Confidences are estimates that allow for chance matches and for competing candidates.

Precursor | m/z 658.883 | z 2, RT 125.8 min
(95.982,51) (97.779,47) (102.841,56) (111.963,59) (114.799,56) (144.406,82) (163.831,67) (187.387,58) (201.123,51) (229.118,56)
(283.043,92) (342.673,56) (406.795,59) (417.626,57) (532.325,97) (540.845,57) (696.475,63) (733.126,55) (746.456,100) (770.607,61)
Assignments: a2 = 201.123, b2 = 229.118, y4 = 532.325, y6 = 746.456
Sequence: VETQLTLPFLR [0.90]
Modified residues: none
Molecular formula: C61H101N15O17
Theoretical neutral mass: 1315.7500 Da
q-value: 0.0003
Protein: Mannosyl-oligosaccharide glucosidase (MOGS, A0A671X0W4)
Location: 523-533
Taxon: Sparus aurata
Observed mass: 1315.751 Da
Residues whose order the peaks leave open: V1-E2, T3-L5, T6-L7, P8-R11

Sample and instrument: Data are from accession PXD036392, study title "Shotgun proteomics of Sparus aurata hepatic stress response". Organism: Sparus aurata. Experimental condition: material: liver; trial: net handling; time: 45 days. The proteins had been digested by trypsin. Acquisition instrument: Q Exactive.